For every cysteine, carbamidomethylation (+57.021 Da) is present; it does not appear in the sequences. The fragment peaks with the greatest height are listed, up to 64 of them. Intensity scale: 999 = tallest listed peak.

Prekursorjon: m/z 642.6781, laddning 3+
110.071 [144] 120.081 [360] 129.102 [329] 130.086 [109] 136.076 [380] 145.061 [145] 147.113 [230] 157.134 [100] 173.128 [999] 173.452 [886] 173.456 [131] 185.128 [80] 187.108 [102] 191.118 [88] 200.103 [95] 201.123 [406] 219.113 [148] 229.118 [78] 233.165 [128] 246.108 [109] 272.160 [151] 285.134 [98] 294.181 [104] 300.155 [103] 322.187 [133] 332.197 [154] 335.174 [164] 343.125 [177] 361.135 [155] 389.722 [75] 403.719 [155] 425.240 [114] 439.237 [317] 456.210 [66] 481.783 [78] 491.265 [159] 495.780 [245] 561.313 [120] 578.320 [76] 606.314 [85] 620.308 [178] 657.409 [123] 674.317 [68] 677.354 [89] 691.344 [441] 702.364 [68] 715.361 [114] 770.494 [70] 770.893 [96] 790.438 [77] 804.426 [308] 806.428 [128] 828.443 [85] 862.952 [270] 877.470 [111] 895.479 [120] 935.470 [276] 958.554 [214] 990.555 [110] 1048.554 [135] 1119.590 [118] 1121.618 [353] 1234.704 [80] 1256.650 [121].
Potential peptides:
#1 SGTDIAFIYGMLHIIFK, probability 99%
Molecular formula: C92H140N20O23S | Theoretical neutral mass: 1925.0121 Da | Explained intensity: 31% | Backbone bonds with an ion: 10 of 16 | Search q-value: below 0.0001 | Protein match: Formate dehydrogenase, catalytic subunit alpha FdhA (fdhA3, A0AA86AQU3) | Residues: 268-284 | Organism: Sulfurospirillum multivorans | Measured neutral mass: 1925.012 Da | Order not fixed by the main ion series: S1-G2, I5-F7, G10-M11, H13-I15
Fragment matches: 110.071: Imm-H; 120.081: Imm-F; 129.102: y1-H2O; 130.086: y1-NH3; 136.076: Imm-Y; 145.061: b2; 147.113: y1; 246.108: b3; 294.181: y2; 300.155: internal DIA; 332.197: internal IAF; 343.125: b4-H2O; 361.135: b4; 456.210: b5-H2O; 561.313: y9++; 657.409: y5; 674.317: b7-H2O; 770.494: y6; 958.554: y8; 1121.618: y9; 1234.704: y10
Likely interfering peptide: SIALHFHALMIAEGVGMK/3 at m/z 642.34, with 201.123: b2; 272.160: b3; 335.174: y3; 491.265: y5; 620.308: y6; 691.344: y7; 804.426: y8; 806.428: b7; 877.470: b8; 935.470: y9; 990.555: b9; 1048.554: y10; 1119.590: y11; 1256.650: y12

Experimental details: The study covers Sulfurospirillum multivorans and Sulfurospirillum cavolei NBRC 109482. Experimental condition: material: cells; extract: crude extract, short SDS gel cleanup. The peptides come from proteins digested with trypsin. Acquisition details: instrument Orbitrap Fusion, fragmentation HCD.